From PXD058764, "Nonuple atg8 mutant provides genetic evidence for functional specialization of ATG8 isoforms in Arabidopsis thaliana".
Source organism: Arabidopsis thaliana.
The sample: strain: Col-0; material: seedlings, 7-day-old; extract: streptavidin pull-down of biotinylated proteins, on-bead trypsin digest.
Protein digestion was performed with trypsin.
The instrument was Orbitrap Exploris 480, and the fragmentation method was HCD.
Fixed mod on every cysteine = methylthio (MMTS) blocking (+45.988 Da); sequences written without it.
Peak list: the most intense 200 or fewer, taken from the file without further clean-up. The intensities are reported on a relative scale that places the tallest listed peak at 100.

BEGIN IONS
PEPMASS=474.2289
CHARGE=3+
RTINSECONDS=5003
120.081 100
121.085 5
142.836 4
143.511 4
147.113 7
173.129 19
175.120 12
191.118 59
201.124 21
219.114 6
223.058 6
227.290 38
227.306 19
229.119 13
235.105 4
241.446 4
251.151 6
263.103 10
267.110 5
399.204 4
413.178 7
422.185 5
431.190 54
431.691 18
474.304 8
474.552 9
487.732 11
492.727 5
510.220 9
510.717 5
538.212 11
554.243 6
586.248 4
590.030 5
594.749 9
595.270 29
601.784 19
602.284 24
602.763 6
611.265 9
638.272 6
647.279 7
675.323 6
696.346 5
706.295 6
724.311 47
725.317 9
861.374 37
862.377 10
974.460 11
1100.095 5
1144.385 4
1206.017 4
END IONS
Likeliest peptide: AFDLLHEGTCLR
Assignment confidence: 0.99
Monoisotopic mass: 1419.6639 Da
Mass error: +0.7 ppm
Order taken from the database: D3-L4, G8-L11
Peaks accounted for:
| m/z | ion |
|---|---|
| 175.12 | y1 |
| 595.27 | y5 |
| 724.31 | y6 |
| 861.37 | y7 |
| 431.19 | y7 2+ |
| 974.46 | y8 |
| 487.73 | y8 2+ |
| 601.78 | y10 2+ |
| 675.32 | y11 2+ |
| 219.11 | b2 |
| 422.19 | y7-H2O 2+ |
| 191.12 | a2 |
| 201.12 | DL-CO internal |
| 229.12 | DL internal |
| 251.15 | LH internal |
| 263.10 | FD internal |
| 267.11 | HE internal |
| 120.08 | imm. F |
| 121.09 | imm. F 13C |
| 431.69 | y7 2+ 13C |
| 602.28 | y10 2+ 13C |
| 725.32 | y6 13C |
| 862.38 | y7 13C |